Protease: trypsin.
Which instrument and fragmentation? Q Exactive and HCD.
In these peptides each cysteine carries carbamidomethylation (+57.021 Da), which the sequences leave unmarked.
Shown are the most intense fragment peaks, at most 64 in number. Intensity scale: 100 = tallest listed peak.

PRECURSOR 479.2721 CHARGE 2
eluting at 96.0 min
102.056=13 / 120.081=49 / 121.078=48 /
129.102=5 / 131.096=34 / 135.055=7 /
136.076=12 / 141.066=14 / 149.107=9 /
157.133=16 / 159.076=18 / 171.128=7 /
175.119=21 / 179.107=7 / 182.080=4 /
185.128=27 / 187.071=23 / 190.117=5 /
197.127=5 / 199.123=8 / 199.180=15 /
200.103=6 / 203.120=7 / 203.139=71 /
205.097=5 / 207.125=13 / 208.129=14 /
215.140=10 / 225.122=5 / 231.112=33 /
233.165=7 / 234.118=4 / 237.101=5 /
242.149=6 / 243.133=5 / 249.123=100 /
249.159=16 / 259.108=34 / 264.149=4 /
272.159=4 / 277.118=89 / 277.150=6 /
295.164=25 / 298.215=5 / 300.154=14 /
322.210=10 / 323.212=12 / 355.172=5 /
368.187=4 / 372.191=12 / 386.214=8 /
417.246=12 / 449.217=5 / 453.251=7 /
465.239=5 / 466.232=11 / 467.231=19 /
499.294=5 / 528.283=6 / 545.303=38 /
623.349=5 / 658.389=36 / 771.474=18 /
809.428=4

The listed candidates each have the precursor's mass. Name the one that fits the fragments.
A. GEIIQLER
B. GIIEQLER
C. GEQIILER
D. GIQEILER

A fits best.

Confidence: high, 98%
Peak identities: immonium E = 102.056 | a2 = 159.076 | y1 = 175.119 | b2 = 187.071 | y4-H2O²⁺ = 264.149 | a3 = 272.159 | b3 = 300.154 | y3 = 417.246 | y4-NH3 = 528.283 | y4 = 545.303 | y5 = 658.389 | y6 = 771.474